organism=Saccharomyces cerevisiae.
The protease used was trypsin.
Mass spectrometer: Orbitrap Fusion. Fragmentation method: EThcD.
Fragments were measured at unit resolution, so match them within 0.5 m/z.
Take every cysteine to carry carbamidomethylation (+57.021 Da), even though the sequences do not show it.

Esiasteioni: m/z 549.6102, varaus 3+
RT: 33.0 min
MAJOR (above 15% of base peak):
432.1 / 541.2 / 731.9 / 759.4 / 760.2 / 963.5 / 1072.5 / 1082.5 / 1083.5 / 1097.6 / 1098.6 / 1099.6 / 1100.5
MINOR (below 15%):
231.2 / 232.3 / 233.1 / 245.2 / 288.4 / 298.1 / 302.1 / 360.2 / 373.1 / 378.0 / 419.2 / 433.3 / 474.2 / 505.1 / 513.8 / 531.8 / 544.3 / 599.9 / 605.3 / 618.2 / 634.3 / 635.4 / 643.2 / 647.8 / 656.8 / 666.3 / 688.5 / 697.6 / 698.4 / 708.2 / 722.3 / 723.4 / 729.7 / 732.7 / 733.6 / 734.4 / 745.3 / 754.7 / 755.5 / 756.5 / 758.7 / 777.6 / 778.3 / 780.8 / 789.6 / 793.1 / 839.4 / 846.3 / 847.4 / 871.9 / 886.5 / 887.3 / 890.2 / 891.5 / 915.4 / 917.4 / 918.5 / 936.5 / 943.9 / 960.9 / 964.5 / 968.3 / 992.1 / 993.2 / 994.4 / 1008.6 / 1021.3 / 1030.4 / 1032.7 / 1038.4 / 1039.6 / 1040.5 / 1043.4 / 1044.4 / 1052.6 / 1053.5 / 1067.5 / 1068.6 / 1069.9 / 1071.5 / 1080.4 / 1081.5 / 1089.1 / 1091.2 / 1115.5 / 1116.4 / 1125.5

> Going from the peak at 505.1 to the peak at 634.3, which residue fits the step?
A residue mass of 129.0, that of glutamate (E), matches the observed gap of 129.2.

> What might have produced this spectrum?
ARDNMAIQLEGAETK 0.95

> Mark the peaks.
y5	505.1
y6	634.3
z4	432.1
z10	1043.4
z14++	780.8
c2	245.2
c3	360.2
c4	474.2
c8	917.4
c9	1030.4
c14++	759.4

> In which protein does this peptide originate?
Uncharacterized protein RSN1 (RSN1, Q03516), residues 237 to 251.

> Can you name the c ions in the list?
c2, c3, c4, c8, c9 and c14.

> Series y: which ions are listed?
y5 and y6.

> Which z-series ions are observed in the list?
z4, z10 and z14.